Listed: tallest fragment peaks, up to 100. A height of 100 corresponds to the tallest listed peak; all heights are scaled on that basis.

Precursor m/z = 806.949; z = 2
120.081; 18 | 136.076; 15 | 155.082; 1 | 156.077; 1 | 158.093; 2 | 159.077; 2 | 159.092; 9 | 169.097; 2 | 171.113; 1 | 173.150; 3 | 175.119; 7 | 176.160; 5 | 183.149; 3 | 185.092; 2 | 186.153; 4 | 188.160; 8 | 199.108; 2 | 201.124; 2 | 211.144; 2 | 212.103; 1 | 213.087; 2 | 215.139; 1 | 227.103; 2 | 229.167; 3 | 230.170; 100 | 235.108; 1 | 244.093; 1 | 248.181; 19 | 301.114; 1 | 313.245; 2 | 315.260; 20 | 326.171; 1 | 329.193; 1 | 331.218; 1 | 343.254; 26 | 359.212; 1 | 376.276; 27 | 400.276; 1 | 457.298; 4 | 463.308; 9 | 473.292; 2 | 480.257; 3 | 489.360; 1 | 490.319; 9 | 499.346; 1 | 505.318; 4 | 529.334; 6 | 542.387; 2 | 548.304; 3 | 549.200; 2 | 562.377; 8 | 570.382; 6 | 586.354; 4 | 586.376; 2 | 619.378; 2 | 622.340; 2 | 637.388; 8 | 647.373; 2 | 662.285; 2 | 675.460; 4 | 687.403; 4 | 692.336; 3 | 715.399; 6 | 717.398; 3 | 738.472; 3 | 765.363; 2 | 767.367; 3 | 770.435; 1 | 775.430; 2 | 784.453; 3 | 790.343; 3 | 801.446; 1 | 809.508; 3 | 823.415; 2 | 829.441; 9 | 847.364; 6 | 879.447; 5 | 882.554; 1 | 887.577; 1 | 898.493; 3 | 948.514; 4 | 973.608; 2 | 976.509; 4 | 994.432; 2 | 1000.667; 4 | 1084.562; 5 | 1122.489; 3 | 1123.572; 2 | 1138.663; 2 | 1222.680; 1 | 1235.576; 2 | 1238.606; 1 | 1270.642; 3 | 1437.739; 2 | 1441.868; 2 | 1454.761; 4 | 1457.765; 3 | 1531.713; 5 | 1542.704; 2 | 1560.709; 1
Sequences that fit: {"(tmt)-LWGENFFNK(tmt)": "high, 99%"}
Modifications: a TMT 6/10/11-plex tag on the N-terminus and a TMT 6/10/11-plex tag on K9; Monoisotopic mass: 1611.8815 Da; Cleavages seen: 8 of 8; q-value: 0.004; Measured neutral mass: 1611.883 Da; Stretches of unproven order: none
Annotation: 120.081 [imm F]; 159.092 [imm W]; 230.170 [intact tag]; 301.114 [int. GEN]; 315.260 [a_1]; 343.254 [b_1]; 376.276 [y_1]; 473.292 [y_2-NH3]; 490.319 [y_2]; 529.334 [b_2]; 586.354 [b_3]; 619.378 [y_3-H2O]; 637.388 [y_3]; 687.403 [a_4]; 715.399 [b_4]; 784.453 [y_4]; 801.446 [a_5]; 829.441 [b_5]; 898.493 [y_5]; 948.514 [a_6]; 976.509 [b_6]; 1084.562 [y_7]; 1123.572 [b_7]; 1270.642 [y_8]

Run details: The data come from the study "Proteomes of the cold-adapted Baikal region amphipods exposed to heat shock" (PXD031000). Protease used: trypsin. The instrument used was Q Exactive. These are deconvoluted peaks, so an ion of higher charge, the precursor included, can appear at its 1+ m/z.